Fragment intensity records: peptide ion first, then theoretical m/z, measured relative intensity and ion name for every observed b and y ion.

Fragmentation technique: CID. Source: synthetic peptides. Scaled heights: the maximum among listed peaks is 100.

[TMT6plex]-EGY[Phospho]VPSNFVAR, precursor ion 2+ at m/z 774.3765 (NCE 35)
ion 246.16: 12 = y2 / ion 345.22: 12 = y3 / ion 359.21: 41 = b1 / ion 416.23: 15 = b2 / ion 492.29: 37 = y4
ion 595.27: 2 = y10^2 / ion 606.34: 32 = y5 / ion 659.26: 43 = b3 / ion 693.37: 6 = y6 / ion 758.33: 100 = b4
ion 790.42: 84 = y7 / ion 855.39: 5 = b5 / ion 889.49: 18 = y8 / ion 942.42: 14 = b6 / ion 1056.46: 28 = b7
ion 1132.52: 9 = y9 / ion 1189.54: 47 = y10 / ion 1203.53: 17 = b8 / ion 1302.60: 27 = b9 / ion 1373.63: 28 = b10

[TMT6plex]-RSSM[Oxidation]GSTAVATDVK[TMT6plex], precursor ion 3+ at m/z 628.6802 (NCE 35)
ion 476.74: 47 = b7^2 / ion 589.33: 6 = y10^2 / ion 590.37: 71 = y3 / ion 691.42: 100 = y4 / ion 705.35: 82 = b12^2
ion 706.37: 88 = y12^2 / ion 754.88: 41 = b13^2 / ion 762.46: 94 = y5 / ion 764.39: 12 = b5 / ion 861.52: 18 = y6
ion 1023.51: 12 = b8 / ion 1122.58: 6 = b9

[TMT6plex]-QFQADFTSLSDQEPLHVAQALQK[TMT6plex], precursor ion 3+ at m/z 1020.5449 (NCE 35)
ion 358.23: 8 = b1 / ion 376.28: 19 = y1 / ion 504.33: 20 = y2 / ion 505.30: 12 = b2 / ion 562.34: 20 = y8^2
ion 617.42: 23 = y3 / ion 618.88: 2 = y9^2 / ion 633.36: 11 = b3 / ion 667.41: 41 = y10^2 / ion 688.46: 24 = y4
ion 704.39: 9 = b4 / ion 731.93: 3 = y11^2 / ion 795.96: 10 = y12^2 / ion 816.51: 23 = y5 / ion 819.42: 44 = b5
ion 853.48: 12 = y13^2 / ion 887.55: 100 = y6 / ion 896.99: 12 = y14^2 / ion 953.53: 5 = y15^2 / ion 966.49: 15 = b6
ion 986.62: 48 = y7 / ion 997.05: 6 = y16^2 / ion 1037.51: 47 = b16^2 / ion 1067.54: 11 = b7 / ion 1087.04: 47 = b17^2
ion 1121.11: 18 = y18^2 / ion 1122.56: 18 = b18^2 / ion 1123.68: 32 = y8 / ion 1154.57: 7 = b8 / ion 1178.62: 4 = y19^2
ion 1186.59: 23 = b19^2 / ion 1222.11: 26 = b20^2 / ion 1236.76: 5 = y9 / ion 1267.65: 13 = b9 / ion 1278.65: 14 = b21^2
ion 1333.82: 42 = y10 / ion 1342.68: 21 = b22^2 / ion 1351.70: 16 = y22^2 / ion 1354.68: 6 = b10 / ion 1462.86: 3 = y11
ion 1469.71: 34 = b11 / ion 1590.92: 2 = y12 / ion 1597.77: 7 = b12 / ion 1705.94: 2 = y13 / ion 1726.81: 35 = b13
ion 1792.98: 1 = y14 / ion 1936.95: 8 = b15

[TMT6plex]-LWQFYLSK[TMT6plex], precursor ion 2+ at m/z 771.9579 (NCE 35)
ion 343.25: 72 = b1 / ion 376.28: 30 = y1 / ion 443.77: 14 = y5^2 / ion 463.31: 59 = y2 / ion 529.33: 47 = b2
ion 576.39: 51 = y3 / ion 657.39: 77 = b3 / ion 739.46: 84 = y4 / ion 804.46: 52 = b4 / ion 886.52: 86 = y5
ion 967.52: 52 = b5 / ion 1014.58: 61 = y6 / ion 1080.61: 45 = b6 / ion 1167.64: 21 = b7 / ion 1200.66: 100 = y7

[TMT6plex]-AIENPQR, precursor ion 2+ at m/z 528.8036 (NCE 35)
ion 175.12: 23 = y1 / ion 257.64: 1 = y4^2 / ion 301.21: 24 = b1 / ion 303.18: 3 = y2 / ion 322.16: 2 = y5^2
ion 378.70: 3 = y6^2 / ion 400.23: 20 = y3 / ion 414.29: 27 = b2 / ion 514.27: 99 = y4 / ion 543.33: 82 = b3
ion 643.32: 17 = y5 / ion 657.38: 100 = b4 / ion 754.43: 6 = b5 / ion 756.40: 27 = y6 / ion 882.49: 49 = b6

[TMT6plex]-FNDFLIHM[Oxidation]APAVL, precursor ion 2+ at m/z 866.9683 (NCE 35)
ion 377.24: 1 = b1 / ion 377.70: 1 = y7^2 / ion 399.26: 8 = y4 / ion 470.30: 4 = y5 / ion 558.81: 14 = b7^2
ion 606.31: 19 = b3 / ion 617.33: 2 = y6 / ion 632.32: 28 = b8^2 / ion 667.84: 54 = b9^2 / ion 716.37: 10 = b10^2
ion 751.89: 61 = b11^2 / ion 753.38: 19 = b4 / ion 754.39: 18 = y7 / ion 801.42: 100 = b12^2 / ion 979.55: 23 = b6
ion 980.56: 20 = y9 / ion 1116.60: 12 = b7 / ion 1127.63: 6 = y10 / ion 1263.64: 7 = b8 / ion 1334.68: 10 = b9

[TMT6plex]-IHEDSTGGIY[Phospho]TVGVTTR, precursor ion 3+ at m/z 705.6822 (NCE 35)
ion 276.17: 4 = y2 / ion 316.69: 1 = y6^2 / ion 343.25: 6 = b1 / ion 362.70: 20 = b4^2 / ion 367.21: 1 = y7^2
ion 377.21: 38 = y3 / ion 406.21: 8 = b5^2 / ion 456.73: 5 = b6^2 / ion 476.28: 32 = y4 / ion 480.31: 10 = b2
ion 485.25: 14 = b7^2 / ion 488.73: 3 = y8^2 / ion 513.76: 95 = b8^2 / ion 533.30: 74 = y5 / ion 545.27: 20 = y9^2
ion 570.30: 51 = b9^2 / ion 573.78: 21 = y10^2 / ion 602.29: 18 = y11^2 / ion 609.36: 10 = b3 / ion 632.37: 31 = y6
ion 652.82: 26 = y12^2 / ion 691.81: 49 = b10^2 / ion 696.33: 46 = y13^2 / ion 724.38: 22 = b4 / ion 733.42: 100 = y7
ion 742.34: 30 = b11^2 / ion 753.85: 7 = y14^2 / ion 791.87: 11 = b12^2 / ion 811.41: 15 = b5 / ion 818.37: 7 = y15^2
ion 820.38: 53 = b13^2 / ion 869.92: 12 = b14^2 / ion 886.90: 7 = y16^2 / ion 912.46: 25 = b6 / ion 920.44: 12 = b15^2
ion 969.48: 17 = b7 / ion 970.96: 18 = b16^2 / ion 976.45: 69 = y8 / ion 1026.51: 15 = b8 / ion 1089.53: 8 = y9
ion 1139.59: 5 = b9 / ion 1146.56: 14 = y10 / ion 1203.58: 12 = y11 / ion 1304.62: 2 = y12 / ion 1391.66: 1 = y13

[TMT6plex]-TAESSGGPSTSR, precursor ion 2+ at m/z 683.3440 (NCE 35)
ion 262.15: 3 = y2 / ion 302.66: 6 = y6^2 / ion 331.22: 16 = b1 / ion 363.20: 1 = y3 / ion 402.26: 16 = b2
ion 450.23: 2 = y4 / ion 531.30: 50 = b3 / ion 547.28: 9 = y5 / ion 604.30: 11 = y6 / ion 618.33: 16 = b4
ion 661.33: 100 = y7 / ion 705.36: 16 = b5 / ion 748.36: 15 = y8 / ion 762.38: 18 = b6 / ion 819.40: 41 = b7
ion 835.39: 65 = y9 / ion 916.46: 2 = b8 / ion 964.43: 24 = y10 / ion 1003.49: 17 = b9 / ion 1035.47: 37 = y11
ion 1104.54: 11 = b10 / ion 1191.57: 18 = b11

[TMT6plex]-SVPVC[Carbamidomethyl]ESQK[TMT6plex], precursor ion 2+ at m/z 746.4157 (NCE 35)
ion 317.20: 25 = b1 / ion 376.28: 7 = y1 / ion 416.27: 31 = b2 / ion 504.33: 6 = y2 / ion 538.78: 4 = y7^2
ion 588.32: 3 = y8^2 / ion 591.37: 16 = y3 / ion 612.39: 10 = b4 / ion 720.41: 6 = y4 / ion 772.42: 3 = b5
ion 880.44: 13 = y5 / ion 901.47: 8 = b6 / ion 979.51: 3 = y6 / ion 988.50: 5 = b7 / ion 1076.56: 100 = y7
ion 1116.56: 7 = b8 / ion 1175.63: 8 = y8

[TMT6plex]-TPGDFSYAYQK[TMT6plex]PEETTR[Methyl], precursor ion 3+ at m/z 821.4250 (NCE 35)
ion 331.22: 27 = b1 / ion 391.23: 9 = y3 / ion 485.29: 2 = b3 / ion 520.27: 11 = y4 / ion 552.32: 9 = y7^2
ion 600.32: 45 = b4 / ion 649.32: 4 = y5 / ion 697.88: 20 = y9^2 / ion 733.40: 9 = y10^2 / ion 746.37: 44 = y6
ion 747.39: 32 = b5 / ion 814.93: 4 = y11^2 / ion 834.42: 7 = b6 / ion 858.95: 76 = b11^2 / ion 907.48: 1 = b12^2
ion 931.98: 100 = y13^2 / ion 972.00: 20 = b13^2 / ion 989.49: 8 = y14^2 / ion 997.48: 6 = b7 / ion 1018.00: 1 = y15^2
ion 1036.52: 25 = b14^2 / ion 1068.52: 56 = b8 / ion 1087.05: 3 = b15^2 / ion 1103.63: 9 = y7 / ion 1137.57: 17 = b16^2
ion 1231.68: 8 = y8 / ion 1359.64: 4 = b10 / ion 1394.75: 4 = y9 / ion 1465.78: 2 = y10 / ion 1977.98: 1 = y14

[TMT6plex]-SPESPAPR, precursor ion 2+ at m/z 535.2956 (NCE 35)
ion 175.12: 10 = y1 / ion 272.17: 9 = y2 / ion 317.20: 45 = b1 / ion 343.21: 2 = y3 / ion 377.20: 2 = y7^2
ion 414.26: 2 = b2 / ion 440.26: 17 = y4 / ion 527.29: 100 = y5 / ion 543.30: 70 = b3 / ion 630.33: 20 = b4
ion 656.34: 4 = y6 / ion 727.38: 2 = b5 / ion 753.39: 83 = y7 / ion 798.42: 64 = b6 / ion 895.47: 7 = b7

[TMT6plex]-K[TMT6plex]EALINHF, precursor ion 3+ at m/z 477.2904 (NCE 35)
ion 166.09: 3 = y1 / ion 294.22: 1 = b1^2 / ion 303.15: 6 = y2 / ion 358.74: 5 = b2^2 / ion 394.26: 4 = b3^2
ion 417.19: 26 = y3 / ion 422.22: 64 = y7^2 / ion 450.80: 11 = b4^2 / ion 507.34: 22 = b5^2 / ion 564.36: 100 = b6^2
ion 632.89: 23 = b7^2